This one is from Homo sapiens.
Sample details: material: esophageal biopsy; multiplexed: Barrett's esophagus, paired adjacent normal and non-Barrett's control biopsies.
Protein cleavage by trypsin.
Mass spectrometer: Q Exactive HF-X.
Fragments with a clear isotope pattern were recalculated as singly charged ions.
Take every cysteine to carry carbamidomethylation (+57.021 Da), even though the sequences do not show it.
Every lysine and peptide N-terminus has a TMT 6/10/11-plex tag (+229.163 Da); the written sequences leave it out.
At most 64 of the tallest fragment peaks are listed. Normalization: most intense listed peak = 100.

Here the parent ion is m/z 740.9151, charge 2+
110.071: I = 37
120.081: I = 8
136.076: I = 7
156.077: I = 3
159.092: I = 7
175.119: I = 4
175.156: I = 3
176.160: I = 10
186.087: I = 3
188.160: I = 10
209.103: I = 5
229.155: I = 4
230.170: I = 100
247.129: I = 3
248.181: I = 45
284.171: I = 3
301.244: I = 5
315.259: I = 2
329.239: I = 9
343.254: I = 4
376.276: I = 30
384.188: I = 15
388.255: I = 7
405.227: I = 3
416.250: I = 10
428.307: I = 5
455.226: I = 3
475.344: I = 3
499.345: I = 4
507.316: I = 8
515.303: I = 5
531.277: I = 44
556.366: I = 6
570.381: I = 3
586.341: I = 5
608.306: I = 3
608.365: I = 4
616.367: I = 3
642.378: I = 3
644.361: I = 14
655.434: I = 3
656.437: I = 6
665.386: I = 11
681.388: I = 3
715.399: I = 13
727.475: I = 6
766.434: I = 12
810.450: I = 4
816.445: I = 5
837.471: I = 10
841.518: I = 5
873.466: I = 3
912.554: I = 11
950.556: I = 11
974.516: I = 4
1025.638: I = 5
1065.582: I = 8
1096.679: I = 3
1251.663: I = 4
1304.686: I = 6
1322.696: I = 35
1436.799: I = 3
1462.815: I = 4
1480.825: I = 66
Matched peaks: tag ion (230.170); p (1480.825); b2 (531.277); y1 (376.276); b3 (644.361); b4 (715.399); y5 (766.434); y7 (950.556); y4 (665.386); y6 (837.471); b1 (416.250); y8 (1065.582); y2 (507.316); Imm-W (159.092); a1 (388.255); b5 (816.445); b7 (974.516); y3 (608.365); a3 (616.367); b6 (873.466)
Proposed peptide: WDLATGTMK
Match probability: 0.99
Also possible: none found
Modifications: only the fixed ones | Chemical formula: C61[13C]8H111N13[15N]2O18S | Matched intensity: 54% | From protein: Hemopexin (HPX, P02790) | Position in protein: 170-178 | Taxon: Homo sapiens | Precursor neutral mass: 1479.816 Da